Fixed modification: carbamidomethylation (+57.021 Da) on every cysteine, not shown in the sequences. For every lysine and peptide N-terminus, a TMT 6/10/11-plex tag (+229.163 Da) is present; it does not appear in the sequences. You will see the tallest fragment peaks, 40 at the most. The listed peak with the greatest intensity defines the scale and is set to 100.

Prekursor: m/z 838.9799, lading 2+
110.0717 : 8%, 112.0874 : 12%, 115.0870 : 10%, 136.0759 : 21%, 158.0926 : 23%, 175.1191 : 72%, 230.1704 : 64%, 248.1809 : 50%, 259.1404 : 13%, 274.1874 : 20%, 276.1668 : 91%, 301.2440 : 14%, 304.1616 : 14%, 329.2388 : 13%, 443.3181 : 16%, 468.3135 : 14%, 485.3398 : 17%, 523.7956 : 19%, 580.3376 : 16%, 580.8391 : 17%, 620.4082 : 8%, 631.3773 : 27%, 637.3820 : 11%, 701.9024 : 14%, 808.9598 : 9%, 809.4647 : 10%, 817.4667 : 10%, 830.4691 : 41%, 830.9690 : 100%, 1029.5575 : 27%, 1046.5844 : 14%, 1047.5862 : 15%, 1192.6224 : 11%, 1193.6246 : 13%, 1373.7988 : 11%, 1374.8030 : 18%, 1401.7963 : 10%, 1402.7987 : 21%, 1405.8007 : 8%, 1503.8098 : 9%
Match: VRYPATELLETR (prob. 99%)
Precursor error: -0.5 ppm | Bonds covered: 7 of 11 | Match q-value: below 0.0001 | Neutral mass: 1675.945 Da
Assigned peaks: 112.09 [immonium R-NH3]; 136.08 [immonium Y]; 158.09 [y1-NH3]; 175.12 [y1]; 230.17 [whole tag]; 259.14 [y2-NH3]; 276.17 [y2]; 301.24 [a1]; 329.24 [b1]; 468.31 [b2-NH3]; 485.34 [b2]; 523.80 [b7++]; 580.34 [b8++]; 580.84 [b8++ M+1]; 620.41 [a3]; 631.38 [y5]; 830.47 [parent-NH3++]; 1029.56 [y9]; 1046.58 [b7]; 1047.59 [b7 M+1]; 1192.62 [y10]; 1193.62 [y10 M+1]; 1373.80 [a10]; 1374.80 [a10 M+1]; 1401.80 [b10]

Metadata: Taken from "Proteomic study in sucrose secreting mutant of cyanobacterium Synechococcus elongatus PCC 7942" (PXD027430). The sample was taken from Synechococcus elongatus PCC 7942 = FACHB-805. Conditions of this sample: strain: PCC 7942. For digestion, trypsin was used. Instrument = Q Exactive HF.